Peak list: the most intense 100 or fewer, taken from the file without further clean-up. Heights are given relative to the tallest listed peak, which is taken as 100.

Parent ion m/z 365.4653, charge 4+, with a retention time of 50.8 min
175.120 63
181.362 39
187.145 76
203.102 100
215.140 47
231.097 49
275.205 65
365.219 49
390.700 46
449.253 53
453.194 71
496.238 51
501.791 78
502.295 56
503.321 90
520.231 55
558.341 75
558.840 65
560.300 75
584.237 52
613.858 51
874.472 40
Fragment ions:
a2	187.145
internal TE-CO	203.102
b2	215.140
internal TE	231.097
y2	275.205
y11³⁺	449.253
y8²⁺	501.791
y8²⁺ M+1	502.295
y4	503.321
y9²⁺	558.341
y9²⁺ M+1	558.840
y10-H2O²⁺	613.858
y7	874.472
Best candidate: ITELKEEIEVKK
Confidence in the match: 99%
Modifications: none | Monoisotopic mass: 1457.8341 Da | Share of listed intensity explained: 63% | Bonds covered: 7 of 11 | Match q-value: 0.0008 | Species: Mus musculus

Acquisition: The sample derives from Mus musculus. The digest was prepared with trypsin. Acquisition: HCD on Orbitrap Exploris 480.